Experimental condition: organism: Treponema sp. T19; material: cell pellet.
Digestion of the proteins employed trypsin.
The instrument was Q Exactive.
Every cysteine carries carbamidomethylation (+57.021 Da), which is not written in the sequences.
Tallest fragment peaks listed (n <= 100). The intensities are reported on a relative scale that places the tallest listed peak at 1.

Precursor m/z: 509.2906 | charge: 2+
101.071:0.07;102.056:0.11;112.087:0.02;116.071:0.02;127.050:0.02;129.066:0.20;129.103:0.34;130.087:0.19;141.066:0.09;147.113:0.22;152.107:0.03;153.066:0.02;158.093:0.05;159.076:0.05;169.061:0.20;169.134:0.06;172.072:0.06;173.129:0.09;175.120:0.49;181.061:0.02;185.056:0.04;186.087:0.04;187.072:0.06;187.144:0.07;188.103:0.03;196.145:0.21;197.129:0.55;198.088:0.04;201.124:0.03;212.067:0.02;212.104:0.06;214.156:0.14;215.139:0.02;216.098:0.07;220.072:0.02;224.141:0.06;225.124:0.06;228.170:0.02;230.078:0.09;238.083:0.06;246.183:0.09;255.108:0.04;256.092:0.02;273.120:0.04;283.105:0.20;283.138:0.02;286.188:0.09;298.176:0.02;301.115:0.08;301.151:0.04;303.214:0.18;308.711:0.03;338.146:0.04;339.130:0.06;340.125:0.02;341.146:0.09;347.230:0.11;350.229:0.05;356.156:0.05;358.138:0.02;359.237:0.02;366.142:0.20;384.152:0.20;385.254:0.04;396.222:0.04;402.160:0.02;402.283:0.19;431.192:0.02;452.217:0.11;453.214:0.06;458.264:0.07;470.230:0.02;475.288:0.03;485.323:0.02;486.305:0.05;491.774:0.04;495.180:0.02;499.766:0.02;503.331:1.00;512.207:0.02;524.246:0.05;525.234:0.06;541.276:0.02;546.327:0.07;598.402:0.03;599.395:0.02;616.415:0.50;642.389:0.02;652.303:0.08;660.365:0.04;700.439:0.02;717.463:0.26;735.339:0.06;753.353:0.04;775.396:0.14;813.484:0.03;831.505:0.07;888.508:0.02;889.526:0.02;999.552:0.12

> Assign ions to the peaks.
503.331 y4 | 197.129 int TL-H2O | 616.415 y5 | 175.120 y1 | 717.463 y6 | 384.152 b4-H2O | 283.105 b3-H2O | 169.061 b2-H2O | 402.283 y3 | 303.214 y2 | 102.056 a1 | 173.129 int TV-CO | 286.188 y2-NH3 | 301.115 b3 | 216.098 int NT | 187.144 int TL-CO | 831.505 y7 | 172.072 int GN | 187.072 b2 | 158.093 y1-NH3 | 159.076 a2 | 486.305 y4-NH3 | 350.229 y6-H2O^2 | 385.254 y3-NH3 | 273.120 a3 | 198.088 int NT-H2O | 188.103 int NT-CO | 598.402 y5-H2O | 201.124 int TV | 308.711 y5^2 | 599.395 y5-NH3 | 359.237 y6^2 | 402.160 b4 | 485.323 y4-H2O | 215.139 int TL | 112.087 Imm-R-NH3 | 228.170 int VK | 700.439 y6-NH3

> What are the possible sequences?
EGNTLTVKR
Assignment confidence: secure, 99%
Other candidates: none
Probable second peptide in the scan: QIDNAQTVK (2+, m/z 508.77): 147.113 y1 | 246.183 y2 | 347.230 y3 | 475.288 y4 | 546.327 y5 | 660.365 y6 | 775.396 y7